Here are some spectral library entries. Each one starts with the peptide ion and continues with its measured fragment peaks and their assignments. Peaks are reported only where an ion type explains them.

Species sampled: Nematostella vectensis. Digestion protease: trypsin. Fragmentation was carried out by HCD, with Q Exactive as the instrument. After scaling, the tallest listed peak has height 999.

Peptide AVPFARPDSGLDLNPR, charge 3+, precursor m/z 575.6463
  Mz=120.082, y=999, label=Imm-F
  Mz=143.118, y=305, label=a2
  Mz=171.113, y=101, label=b2
  Mz=175.119, y=87, label=y1
  Mz=272.174, y=72, label=y2
  Mz=386.215, y=37, label=y3
  Mz=499.300, y=187, label=y4
  Mz=518.942, y=175, label=y14+++
  Mz=614.329, y=134, label=y5
  Mz=655.847, y=214, label=y12++
  Mz=729.381, y=277, label=y13++
  Mz=777.909, y=275, label=y14++
  Mz=871.465, y=35, label=y8
Posterior probability: 99%

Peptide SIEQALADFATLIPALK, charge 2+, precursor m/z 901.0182
  Mz=129.103, y=30, label=y1-H2O
  Mz=147.113, y=22, label=y1
  Mz=169.098, y=56, label=internal PA
  Mz=173.129, y=193, label=a2
  Mz=200.104, y=25, label=internal QA
  Mz=201.124, y=163, label=b2
  Mz=240.099, y=114, label=internal EQ-H2O
  Mz=242.186, y=22, label=y2-H2O
  Mz=258.109, y=101, label=internal EQ
  Mz=260.198, y=69, label=y2
  Mz=282.182, y=78, label=internal IPA
  Mz=311.135, y=71, label=internal EQA-H2O
  Mz=313.189, y=20, label=internal QAL
  Mz=329.145, y=26, label=internal EQA
  Mz=330.165, y=18, label=b3
  Mz=428.288, y=999, label=y4
  Mz=458.229, y=27, label=b4
  Mz=511.250, y=117, label=b5-H2O
  Mz=512.243, y=30, label=b5-NH3
  Mz=529.261, y=109, label=b5
  Mz=541.373, y=91, label=y5
  Mz=642.351, y=31, label=b6
  Mz=654.453, y=28, label=y6
  Mz=755.504, y=81, label=y7
  Mz=826.541, y=78, label=y8
  Mz=957.478, y=20, label=b9-H2O
  Mz=973.612, y=78, label=y9
  Mz=1088.638, y=139, label=y10
  Mz=1159.672, y=210, label=y11
  Mz=1272.754, y=109, label=y12
  Mz=1343.784, y=74, label=y13
Posterior probability: 99%

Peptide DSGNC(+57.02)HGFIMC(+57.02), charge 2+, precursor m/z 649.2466
  Mz=104.054, y=221, label=Imm-M
  Mz=110.072, y=207, label=Imm-H
  Mz=120.082, y=290, label=Imm-F
  Mz=133.043, y=539, label=Imm-C(cam)
  Mz=179.049, y=999, label=y1
  Mz=310.090, y=490, label=y2
  Mz=671.217, y=59, label=b6
  Mz=728.242, y=66, label=b7
  Mz=875.313, y=250, label=b8
  Mz=988.396, y=334, label=b9
  Mz=1119.441, y=113, label=b10
Posterior probability: 99%